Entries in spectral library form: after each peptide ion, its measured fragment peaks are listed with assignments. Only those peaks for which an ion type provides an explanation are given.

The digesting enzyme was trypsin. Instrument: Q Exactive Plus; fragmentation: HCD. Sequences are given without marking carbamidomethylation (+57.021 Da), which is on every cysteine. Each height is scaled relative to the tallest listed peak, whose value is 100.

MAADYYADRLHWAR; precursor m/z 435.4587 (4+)
<pre>
136.075 [100] "Imm-Y"
143.081 [15] "internal AA"
158.091 [5] "y1-NH3"
159.075 [10] "internal AD-CO"
159.090 [12] "Imm-W"
175.089 [24] "a2"
175.118 [29] "y1"
187.070 [7] "internal AD"
203.084 [10] "b2"
246.154 [7] "y2"
258.106 [10] "internal AAD"
419.741 [26] "y6^2"
432.234 [15] "y3"
477.257 [8] "y7^2"
504.261 [5] "y8-NH3^2"
512.773 [48] "y8^2"
569.289 [9] "y4"
585.793 [4] "y9-NH3^2"
594.303 [52] "y9^2"
675.834 [41] "y10^2"
682.375 [7] "y5"
733.347 [35] "y11^2"
768.865 [10] "y12^2"
769.366 [13] "y12^2 M+1"
1007.507 [4] "y8-NH3"
</pre>
Certainty: 99%

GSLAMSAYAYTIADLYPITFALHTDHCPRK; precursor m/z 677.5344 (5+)
<pre>
235.105 [8] "internal AY"
240.133 [32] "b3-H2O"
258.143 [19] "b3"
300.153 [38] "internal IAD"
312.189 [7] "internal PIT"
329.180 [14] "b4"
400.264 [10] "y3"
530.296 [9] "internal PITFA"
560.293 [12] "y4"
564.955 [19] "y14^3"
618.289 [9] "b7"
619.311 [10] "y15^3"
682.329 [8] "y11-H2O^2"
691.335 [11] "y11^2"
697.351 [81] "y5"
732.857 [13] "y12-H2O^2"
733.356 [17] "y12-NH3^2"
741.860 [40] "y12^2"
789.407 [9] "y13-H2O^2"
798.405 [16] "y13^2"
812.372 [18] "y6"
834.385 [8] "b9-H2O"
837.926 [27] "y14-H2O^2"
838.426 [32] "y14-NH3^2"
846.929 [100] "y14^2"
852.390 [8] "b9"
913.422 [23] "y7"
919.454 [9] "y15-H2O^2"
928.459 [26] "y15^2"
1032.472 [8] "y8-H2O"
1042.517 [8] "y17^2"
1050.480 [22] "y8"
1078.035 [12] "y18^2"
1163.570 [11] "y9"
</pre>
Certainty: 99%

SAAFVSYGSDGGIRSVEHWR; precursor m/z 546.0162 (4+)
<pre>
159.075 [82] "b2"
159.090 [19] "Imm-W"
159.112 [21] "internal VS-CO"
169.096 [12] "internal VS-H2O"
171.112 [36] "internal GI"
175.118 [46] "y1"
187.107 [28] "internal VS"
191.117 [41] "internal AF-CO"
201.122 [34] "internal VE-CO"
219.112 [30] "internal AF"
219.148 [36] "internal FV-CO"
223.107 [77] "internal SY-CO"
229.116 [17] "internal VE"
230.112 [55] "b3"
247.143 [11] "internal FV"
251.100 [14] "internal SY"
498.255 [22] "y3"
598.816 [89] "y10^2"
656.327 [25] "y11^2"
699.841 [28] "y12^2"
809.886 [51] "y14^2"
844.895 [18] "y15-NH3^2"
853.401 [100] "y15^2"
902.939 [23] "y16^2"
</pre>
Certainty: 99%

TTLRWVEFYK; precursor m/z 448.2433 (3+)
<pre>
102.055 [10] "Imm-E"
112.087 [4] "Imm-R-NH3"
120.080 [100] "Imm-F"
129.102 [42] "y1-H2O"
130.086 [50] "y1-NH3"
136.075 [46] "Imm-Y"
147.112 [40] "y1"
159.091 [8] "Imm-W"
175.107 [12] "a2"
203.101 [5] "b2"
310.175 [15] "y2"
457.242 [6] "y3"
570.811 [12] "y8^2"
586.282 [4] "y4"
621.336 [8] "y9^2"
</pre>
Certainty: 99%